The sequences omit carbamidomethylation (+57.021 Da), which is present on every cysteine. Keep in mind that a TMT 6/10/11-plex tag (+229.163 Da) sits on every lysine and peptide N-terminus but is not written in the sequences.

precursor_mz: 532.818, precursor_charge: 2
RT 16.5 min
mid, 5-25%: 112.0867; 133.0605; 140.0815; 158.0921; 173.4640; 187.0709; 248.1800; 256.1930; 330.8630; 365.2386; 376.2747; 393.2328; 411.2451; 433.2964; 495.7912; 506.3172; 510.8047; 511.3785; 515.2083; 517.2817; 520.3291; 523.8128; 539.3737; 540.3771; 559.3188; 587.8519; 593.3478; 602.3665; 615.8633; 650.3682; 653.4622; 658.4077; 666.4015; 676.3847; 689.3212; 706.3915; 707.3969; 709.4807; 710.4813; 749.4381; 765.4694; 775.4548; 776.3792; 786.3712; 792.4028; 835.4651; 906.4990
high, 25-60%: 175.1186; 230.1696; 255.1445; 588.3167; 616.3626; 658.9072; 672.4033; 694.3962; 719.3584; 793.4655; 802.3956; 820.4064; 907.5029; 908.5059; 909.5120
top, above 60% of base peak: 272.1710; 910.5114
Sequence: YLSTVPR
Estimated probability: 99%
Molecular formula: C46[13C]4H82N11[15N]O13
Theoretical neutral mass: 1063.6229 Da
Intensity explained: 38%
Bond coverage: 6 of 6
Source protein: Ribosomal protein L37 (CTHT_0011850, G0S101)
Position in protein: 66-72
Peak labels: 112.09 [imm R-NH3], 158.09 [y1-NH3], 175.12 [y1], 230.17 [tag ion], 255.14 [y2-NH3], 272.17 [y2], 365.24 [a1], 393.23 [b1], 506.32 [b2], 523.81 [parent-H2O++], 559.32 [y5], 593.35 [b3], 666.40 [a4], 672.40 [y6], 676.38 [b4-H2O], 694.40 [b4], 765.47 [a5], 775.45 [b5-H2O], 793.47 [b5]

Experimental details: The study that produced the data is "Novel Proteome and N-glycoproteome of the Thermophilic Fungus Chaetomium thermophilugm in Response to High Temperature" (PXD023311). In terms of species, the sample is from Thermochaetoides thermophila. Recorded for this sample: strain: CGMCC 3.17990; material: mycelium; medium: CCM medium; time: 3 days growth; temperature: 30, 50 and 55 °C mixed in one TMT set; fraction: 6. The protein sample was treated with trypsin for digestion. Peptides were fragmented with HCD and the spectra were recorded on Q Exactive Plus.